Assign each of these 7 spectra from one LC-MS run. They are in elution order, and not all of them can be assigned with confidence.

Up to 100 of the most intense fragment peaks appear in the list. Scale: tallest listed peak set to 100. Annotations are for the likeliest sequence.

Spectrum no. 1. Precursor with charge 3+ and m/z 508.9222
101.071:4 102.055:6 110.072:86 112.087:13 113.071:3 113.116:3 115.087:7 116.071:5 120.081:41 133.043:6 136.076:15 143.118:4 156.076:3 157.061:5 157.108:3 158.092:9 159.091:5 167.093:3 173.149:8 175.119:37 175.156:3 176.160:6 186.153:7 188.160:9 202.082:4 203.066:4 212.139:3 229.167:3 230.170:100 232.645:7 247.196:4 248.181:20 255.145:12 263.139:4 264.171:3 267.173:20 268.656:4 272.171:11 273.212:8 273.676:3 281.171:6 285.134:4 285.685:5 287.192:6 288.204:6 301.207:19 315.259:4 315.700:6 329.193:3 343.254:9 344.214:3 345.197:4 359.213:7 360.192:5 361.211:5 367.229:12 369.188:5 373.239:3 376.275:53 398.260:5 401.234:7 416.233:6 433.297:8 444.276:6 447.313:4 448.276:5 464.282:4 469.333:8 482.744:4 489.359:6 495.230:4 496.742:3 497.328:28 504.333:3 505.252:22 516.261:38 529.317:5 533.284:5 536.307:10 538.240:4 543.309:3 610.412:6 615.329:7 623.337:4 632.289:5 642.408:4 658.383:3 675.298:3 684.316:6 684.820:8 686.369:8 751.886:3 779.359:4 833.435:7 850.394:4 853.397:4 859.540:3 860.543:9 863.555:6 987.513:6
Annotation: none made
Possible peptides: no peptide assigned

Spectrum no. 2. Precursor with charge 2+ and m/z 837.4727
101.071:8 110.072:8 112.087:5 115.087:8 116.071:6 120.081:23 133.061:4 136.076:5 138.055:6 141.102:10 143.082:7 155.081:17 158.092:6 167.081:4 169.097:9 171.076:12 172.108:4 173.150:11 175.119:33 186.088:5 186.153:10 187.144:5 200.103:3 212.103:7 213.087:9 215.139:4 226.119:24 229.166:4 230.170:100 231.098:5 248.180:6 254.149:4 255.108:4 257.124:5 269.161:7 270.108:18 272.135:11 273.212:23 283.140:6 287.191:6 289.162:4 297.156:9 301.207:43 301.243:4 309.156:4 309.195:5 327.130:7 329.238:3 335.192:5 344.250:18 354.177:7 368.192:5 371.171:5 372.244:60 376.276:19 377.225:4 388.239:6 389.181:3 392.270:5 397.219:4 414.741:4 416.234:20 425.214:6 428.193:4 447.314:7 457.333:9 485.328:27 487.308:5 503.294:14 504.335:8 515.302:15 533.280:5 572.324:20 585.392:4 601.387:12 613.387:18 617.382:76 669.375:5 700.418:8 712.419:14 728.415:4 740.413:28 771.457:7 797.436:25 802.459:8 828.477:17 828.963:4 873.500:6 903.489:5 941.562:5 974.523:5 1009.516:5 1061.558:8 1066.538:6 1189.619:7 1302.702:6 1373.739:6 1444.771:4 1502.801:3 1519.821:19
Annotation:
- whole tag, 230.170
- b2, 372.244
- b1, 301.207
- y1, 175.119
- b3, 485.328
- a1, 273.212
- a2, 344.250
- b4, 613.387
- b7, 828.477
- y4, 503.294
- y2-17, 272.135
- a3, 457.333
- b5, 700.418
- y10, 1061.558
- Imm-Q, 101.071
- y11, 1189.619
- b6, 771.457
- y13, 1373.739
- y12, 1302.702
- y1-17, 158.092
- b8, 941.562
- y8, 903.489
- Imm-R-17, 112.087
- y9, 974.523
- p-17^2, 828.963
- a4, 585.392
- y2, 289.162
Possible peptides:
1. (+229.16)-AAIQSAGLTETLNR (almost certain)
Modifications: a TMT 6/10/11-plex tag on the N-terminus
Theoretical neutral mass: 1672.9311 Da
Matched intensity: 41%

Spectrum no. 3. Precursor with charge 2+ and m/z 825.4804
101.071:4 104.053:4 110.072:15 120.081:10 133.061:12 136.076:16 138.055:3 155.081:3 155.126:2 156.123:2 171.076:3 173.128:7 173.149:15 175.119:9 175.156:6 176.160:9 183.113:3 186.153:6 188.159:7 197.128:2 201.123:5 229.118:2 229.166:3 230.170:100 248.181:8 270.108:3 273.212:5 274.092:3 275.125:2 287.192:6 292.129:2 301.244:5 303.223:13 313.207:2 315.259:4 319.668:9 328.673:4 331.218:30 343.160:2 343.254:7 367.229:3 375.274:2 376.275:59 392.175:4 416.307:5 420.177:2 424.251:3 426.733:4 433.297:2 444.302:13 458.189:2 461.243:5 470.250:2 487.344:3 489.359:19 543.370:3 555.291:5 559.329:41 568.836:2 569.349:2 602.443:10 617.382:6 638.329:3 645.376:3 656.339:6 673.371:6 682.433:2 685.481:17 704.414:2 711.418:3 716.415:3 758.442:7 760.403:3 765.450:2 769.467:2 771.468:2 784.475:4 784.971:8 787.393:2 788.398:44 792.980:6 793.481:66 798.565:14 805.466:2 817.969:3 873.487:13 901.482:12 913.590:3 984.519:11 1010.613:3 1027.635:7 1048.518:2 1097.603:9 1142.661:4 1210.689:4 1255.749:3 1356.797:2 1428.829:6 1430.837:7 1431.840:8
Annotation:
- whole tag, 230.170
- p-64^2, 793.481
- y1, 376.275
- b5, 788.398
- b3, 559.329
- b1, 331.218
- y2, 489.359
- y4-64, 685.481
- y5-64, 798.565
- a6, 873.487
- b2, 444.302
- a1, 303.223
- b6, 901.482
- b7-64, 984.519
- y3, 602.443
- b8-64, 1097.603
- y7-64, 1027.635
- b4-17, 656.339
- b4, 673.371
- a2, 416.307
- Imm-M, 104.053
- b9-64, 1210.689
- y8-64, 1142.661
- a4, 645.376
- y9-64, 1255.749
- y6-64, 913.590
- a5, 760.403
- int LN(+0.98)ND, 458.189
- b7, 1048.518
- int LN(+0.98)N, 343.160
Possible peptides:
1. (+229.16)-TLN(+0.98)NDIM(+15.99)LIK(+229.16) (almost certain)
Modifications: a TMT 6/10/11-plex tag on the N-terminus, deamidation on N3, oxidation on M7 and a TMT 6/10/11-plex tag on K10
Theoretical neutral mass: 1648.9475 Da
Matched intensity: 61%

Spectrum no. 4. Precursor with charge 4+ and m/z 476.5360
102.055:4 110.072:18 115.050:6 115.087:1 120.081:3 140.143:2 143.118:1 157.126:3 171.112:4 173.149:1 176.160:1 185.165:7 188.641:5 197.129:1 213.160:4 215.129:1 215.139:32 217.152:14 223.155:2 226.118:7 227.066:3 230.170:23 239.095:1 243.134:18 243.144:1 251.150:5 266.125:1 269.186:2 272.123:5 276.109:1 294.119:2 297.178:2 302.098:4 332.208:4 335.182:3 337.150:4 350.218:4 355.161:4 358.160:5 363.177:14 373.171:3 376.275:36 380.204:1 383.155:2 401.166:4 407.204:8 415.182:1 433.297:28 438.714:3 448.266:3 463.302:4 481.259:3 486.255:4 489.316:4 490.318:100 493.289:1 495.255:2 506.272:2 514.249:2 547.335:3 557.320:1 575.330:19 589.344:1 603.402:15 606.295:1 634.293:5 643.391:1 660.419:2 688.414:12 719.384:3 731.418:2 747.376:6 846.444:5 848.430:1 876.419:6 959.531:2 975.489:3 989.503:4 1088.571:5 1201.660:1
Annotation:
- y3, 490.318
- y1, 376.275
- a2, 215.139
- y2, 433.297
- whole tag, 230.170
- int PQHLV, 575.330
- Imm-H, 110.072
- b2, 243.134
- y4, 603.402
- y2^2, 217.152
- int PQH, 363.177
- int PQHLVL, 688.414
- int PQ, 226.118
- int LV-28, 185.165
- int GG, 115.050
- b8, 876.419
- y1^2, 188.641
- b3, 358.160
- int HL, 251.150
- b10, 1088.571
- int DGV, 272.123
- b9-18^2, 486.255
- Imm-E, 102.055
- int LG, 171.112
- int EDG, 302.098
- int HLV, 350.218
- int EDGV, 401.166
- int HLVL, 463.302
- b9, 989.503
- int LV, 213.160
- y15^4, 448.266
- b8^2, 438.714
- b9^2, 495.255
- int HL-28, 223.155
- b5, 514.249
- int LG-28, 143.118
- b4, 415.182
- int VP, 197.129
- a8, 848.430
- b11, 1201.660
- int QH, 266.125
Possible peptides:
1. IEDGVPQHLVLVLGGK(+229.16) (almost certain)
Modifications: a TMT 6/10/11-plex tag on K16
Theoretical neutral mass: 1902.1141 Da
Matched intensity: 81%

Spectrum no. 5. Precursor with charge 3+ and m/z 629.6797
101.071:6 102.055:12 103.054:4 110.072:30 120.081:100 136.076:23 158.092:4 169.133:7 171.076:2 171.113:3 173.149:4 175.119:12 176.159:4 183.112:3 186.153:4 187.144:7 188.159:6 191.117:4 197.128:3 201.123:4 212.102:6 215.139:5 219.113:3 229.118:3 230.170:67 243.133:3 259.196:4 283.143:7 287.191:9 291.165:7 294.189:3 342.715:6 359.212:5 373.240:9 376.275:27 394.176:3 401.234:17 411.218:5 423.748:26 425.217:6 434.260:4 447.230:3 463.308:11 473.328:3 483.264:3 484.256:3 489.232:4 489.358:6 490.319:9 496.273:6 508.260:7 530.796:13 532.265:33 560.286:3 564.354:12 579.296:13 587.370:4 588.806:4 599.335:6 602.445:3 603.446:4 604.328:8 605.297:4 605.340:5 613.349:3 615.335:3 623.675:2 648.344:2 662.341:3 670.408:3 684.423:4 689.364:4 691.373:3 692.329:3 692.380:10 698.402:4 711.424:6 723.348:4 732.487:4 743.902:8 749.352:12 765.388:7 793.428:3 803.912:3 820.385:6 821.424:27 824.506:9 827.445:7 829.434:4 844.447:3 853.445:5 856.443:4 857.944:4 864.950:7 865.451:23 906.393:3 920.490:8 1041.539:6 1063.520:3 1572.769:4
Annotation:
- Imm-F, 120.081
- whole tag, 230.170
- y1, 376.275
- b2, 401.234
- y7^2, 530.796
- y3, 564.354
- Imm-E, 102.055
- y2, 463.308
- b1, 287.191
- a2, 373.240
- y5, 824.506
- y11^2, 743.902
- b6, 827.445
- b4, 599.335
- y11^3, 496.273
- y4, 711.424
- b5, 698.402
- a1, 259.196
- b8, 1063.520
- a5, 670.408
- p-18^3, 623.675
Possible peptides:
1. (+229.16)-GNPTVEVDLFTSK(+229.16) plus a sodium ion in place of a proton (+21.982 Da), site not determined (highly likely)

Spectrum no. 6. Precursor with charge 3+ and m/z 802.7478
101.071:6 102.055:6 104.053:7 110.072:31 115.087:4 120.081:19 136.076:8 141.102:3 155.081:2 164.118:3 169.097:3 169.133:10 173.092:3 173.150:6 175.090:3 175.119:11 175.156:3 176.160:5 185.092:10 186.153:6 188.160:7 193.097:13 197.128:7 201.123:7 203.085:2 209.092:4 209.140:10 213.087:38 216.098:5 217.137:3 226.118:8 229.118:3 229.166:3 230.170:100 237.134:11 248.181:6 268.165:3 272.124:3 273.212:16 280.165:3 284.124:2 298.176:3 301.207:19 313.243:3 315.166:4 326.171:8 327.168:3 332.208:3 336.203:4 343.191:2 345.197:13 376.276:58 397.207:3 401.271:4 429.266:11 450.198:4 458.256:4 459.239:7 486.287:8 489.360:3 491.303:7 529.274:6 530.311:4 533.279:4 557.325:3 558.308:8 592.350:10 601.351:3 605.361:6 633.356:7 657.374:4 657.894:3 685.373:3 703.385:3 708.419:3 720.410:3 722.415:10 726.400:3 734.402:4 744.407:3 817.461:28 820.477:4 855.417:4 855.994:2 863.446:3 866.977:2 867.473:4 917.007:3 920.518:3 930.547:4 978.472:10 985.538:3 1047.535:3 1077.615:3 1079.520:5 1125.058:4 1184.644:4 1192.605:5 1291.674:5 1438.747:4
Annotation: none made
Possible peptides: no confident match

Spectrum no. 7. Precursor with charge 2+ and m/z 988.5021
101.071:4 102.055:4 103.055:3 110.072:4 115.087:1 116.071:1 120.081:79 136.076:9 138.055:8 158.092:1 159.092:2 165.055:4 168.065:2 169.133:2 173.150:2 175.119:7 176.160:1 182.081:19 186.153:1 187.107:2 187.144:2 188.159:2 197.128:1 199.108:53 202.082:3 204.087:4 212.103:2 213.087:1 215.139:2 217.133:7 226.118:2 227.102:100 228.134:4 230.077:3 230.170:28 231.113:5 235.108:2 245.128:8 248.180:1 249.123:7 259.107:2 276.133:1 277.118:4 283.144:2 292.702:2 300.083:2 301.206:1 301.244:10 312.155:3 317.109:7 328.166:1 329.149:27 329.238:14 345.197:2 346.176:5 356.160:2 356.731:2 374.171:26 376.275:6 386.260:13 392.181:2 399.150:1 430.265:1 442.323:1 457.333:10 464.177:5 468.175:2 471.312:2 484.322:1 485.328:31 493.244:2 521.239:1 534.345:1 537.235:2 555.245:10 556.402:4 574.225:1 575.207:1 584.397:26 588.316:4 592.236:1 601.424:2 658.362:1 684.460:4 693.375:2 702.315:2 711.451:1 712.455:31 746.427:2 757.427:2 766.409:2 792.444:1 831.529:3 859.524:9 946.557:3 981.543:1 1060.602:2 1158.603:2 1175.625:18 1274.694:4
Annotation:
- int PE, 227.102
- Imm-F, 120.081
- int PE-28, 199.108
- b5, 712.455
- b3, 485.328
- whole tag, 230.170
- y2, 329.149
- b4, 584.397
- int FPE, 374.171
- y1, 182.081
- b9, 1175.625
- b1, 329.238
- b2, 386.260
- a1, 301.244
- y4, 555.245
- a3, 457.333
- Imm-Y, 136.076
- b6, 859.524
- int FP, 245.128
- int FP-28, 217.133
- int EF-28, 249.123
- int SND, 317.109
- int FSND, 464.177
- int EF, 277.118
- Imm-E, 102.055
- b10, 1274.694
- Imm-Q, 101.071
- a4, 556.402
- a5, 684.460
- int VQ, 228.134
- int ND, 230.077
- a6, 831.529
- b7, 946.557
- int SN, 202.082
- int EF-18, 259.107
- int FPE-18, 356.160
- int FS, 235.108
- b9-17, 1158.603
- y5, 702.315
- b8, 1060.602
- y4-18, 537.235
- int QF, 276.133
- int FPEF, 521.239
Possible peptides:
1. (+229.16)-VGVVQFSNDVFPEFY (almost certain)
Modifications: a TMT 6/10/11-plex tag on the N-terminus
Theoretical neutral mass: 1974.9930 Da
Matched intensity: 82%

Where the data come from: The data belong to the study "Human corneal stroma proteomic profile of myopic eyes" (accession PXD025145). The analysed material came from Homo sapiens. Cross-sectional case-control study comparing the corneal stroma proteome of eyes with low versus high myopia, using lenticules removed during small incision lenticule extraction surgery. Nine eyes per group were pooled into three mixtures per group, labelled with TMT and analysed together in one multiplex split into fractions; key proteins were validated by PRM. Sample details: run type: fraction series; material: corneal stroma tissue (surgical lenticule); clinical group: myopia; tmt channels: low myopia (3 pools) and high myopia (3 pools); fraction: fraction 8. Peptides were produced with trypsin as the protease. Fragment spectra were generated by HCD and measured on Q Exactive.